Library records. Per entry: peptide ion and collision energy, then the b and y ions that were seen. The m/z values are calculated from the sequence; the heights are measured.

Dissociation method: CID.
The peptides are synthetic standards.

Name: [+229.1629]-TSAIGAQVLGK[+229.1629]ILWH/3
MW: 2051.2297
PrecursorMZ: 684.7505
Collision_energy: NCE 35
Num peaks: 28
331.218 1 b(1)
342.156 10 y(2)
455.240 5 y(3)
463.295 2 y(5)++
489.287 4 b(3)
491.805 2 y(6)++
548.347 7 y(7)++
568.324 5 y(4)
597.882 4 y(8)++
602.371 10 b(4)
659.393 16 b(5)
661.911 4 y(9)++
725.940 2 y(11)++
730.430 6 b(6)
742.964 30 b(11)++
782.482 1 y(12)++
799.506 46 b(12)++
818.001 1 y(13)++
856.048 100 b(13)++
858.488 14 b(7)
861.517 1 y(14)++
925.582 4 y(5)
949.087 54 b(14)++
957.557 7 b(8)
982.604 11 y(6)
1070.641 4 b(9)
1095.688 6 y(7)
1194.756 1 y(8)

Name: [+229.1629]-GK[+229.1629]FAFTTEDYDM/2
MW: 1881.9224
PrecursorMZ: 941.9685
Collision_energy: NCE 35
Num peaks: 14
555.839 6 b(6)++
606.363 7 b(7)++
644.450 1 b(2)
670.884 10 b(8)++
728.398 100 b(9)++
791.518 4 b(3)
809.930 18 b(10)++
862.555 6 b(4)
867.443 91 b(11)++
1009.624 6 b(5)
1110.671 3 b(6)
1211.719 2 b(7)
1340.761 2 b(8)
1455.788 2 b(9)

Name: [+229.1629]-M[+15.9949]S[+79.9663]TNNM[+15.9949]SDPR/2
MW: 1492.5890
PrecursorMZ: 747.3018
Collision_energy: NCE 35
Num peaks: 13
272.172 94 y(2)
377.206 1 b(1)
474.231 1 y(4)
544.204 2 b(2)
621.266 1 y(5)
645.252 1 b(3)
735.309 1 y(6)
849.352 2 y(7)
873.338 1 b(5)
950.400 7 y(8)
1020.373 1 b(6)
1107.405 2 b(7)
1222.432 100 b(8)

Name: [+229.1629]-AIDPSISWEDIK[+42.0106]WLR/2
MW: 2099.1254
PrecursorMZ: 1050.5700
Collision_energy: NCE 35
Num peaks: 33
301.207 4 b(1)
414.291 10 b(2)
474.282 2 y(3)
529.318 100 b(3)
626.371 1 b(4)
637.830 19 y(9)++
644.388 4 y(4)
713.403 5 b(5)
737.888 2 y(11)++
757.472 35 y(5)
786.414 3 y(12)++
813.932 2 b(12)++
826.487 7 b(6)
843.928 1 y(13)++
872.499 8 y(6)
900.470 1 y(14)++
906.972 2 b(13)++
913.519 6 b(7)
963.514 1 b(14)++
1001.541 8 y(7)
1099.599 2 b(8)
1187.621 6 y(8)
1228.641 5 b(9)
1274.653 12 y(9)
1343.668 14 b(10)
1387.737 3 y(10)
1456.752 4 b(11)
1474.769 4 y(11)
1571.822 77 y(12)
1626.858 3 b(12)
1686.849 6 y(13)
1799.933 2 y(14)
1926.021 2 b(14)

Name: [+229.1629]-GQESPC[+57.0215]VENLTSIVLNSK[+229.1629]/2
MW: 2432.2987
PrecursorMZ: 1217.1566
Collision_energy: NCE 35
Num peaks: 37
376.276 15 y(1)
415.250 18 b(2)
463.308 31 y(2)
544.293 69 b(3)
577.351 55 y(3)
602.379 2 y(9)++
631.325 90 b(4)
690.435 83 y(4)
728.378 6 b(5)
773.456 2 y(12)++
789.503 96 y(5)
853.471 2 y(13)++
888.408 30 b(6)
901.998 4 y(14)++
902.587 29 y(6)
945.514 1 y(15)++
987.477 44 b(7)
989.619 62 y(7)
1010.035 5 y(16)++
1074.064 8 y(17)++
1090.667 68 y(8)
1116.519 69 b(8)
1203.751 19 y(9)
1230.562 32 b(9)
1317.794 65 y(10)
1343.646 55 b(10)
1444.694 37 b(11)
1446.837 61 y(11)
1531.726 25 b(12)
1545.905 21 y(12)
1644.810 52 b(13)
1705.936 10 y(13)
1743.878 75 b(14)
1802.988 100 y(14)
1856.963 42 b(15)
1890.020 48 y(15)
1971.005 23 b(16)

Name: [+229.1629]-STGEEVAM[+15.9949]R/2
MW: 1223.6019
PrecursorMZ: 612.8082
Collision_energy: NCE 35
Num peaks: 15
175.119 4 y(1)
317.202 12 b(1)
322.154 1 y(2)
393.191 3 y(3)
418.250 10 b(2)
475.271 7 b(3)
492.260 35 y(4)
621.302 17 y(5)
733.357 100 b(5)
750.345 2 y(6)
807.367 8 y(7)
832.425 45 b(6)
903.462 49 b(7)
908.414 11 y(8)
1050.497 20 b(8)

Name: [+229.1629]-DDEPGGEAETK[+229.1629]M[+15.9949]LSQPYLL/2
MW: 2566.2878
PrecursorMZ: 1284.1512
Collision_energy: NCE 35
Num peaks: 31
460.224 36 b(2)
505.302 7 y(4)
589.267 34 b(3)
633.361 1 y(5)
743.341 3 b(5)
794.399 8 b(11)++
800.362 4 b(6)
833.477 1 y(7)
867.916 8 b(12)++
912.984 1 y(14)++
924.458 9 b(13)++
929.405 19 b(7)
967.974 9 b(14)++
1000.442 80 b(8)
1032.004 100 b(15)++
1080.530 3 b(16)++
1129.485 18 b(9)
1162.062 50 b(17)++
1218.604 33 b(18)++
1230.532 6 b(10)
1337.770 2 y(9)
1438.818 7 y(10)
1567.860 2 y(11)
1587.790 8 b(11)
1638.897 6 y(12)
1734.826 3 b(12)
1824.961 1 y(14)
1847.910 5 b(13)
1881.983 1 y(15)
1934.942 3 b(14)
1979.036 12 y(16)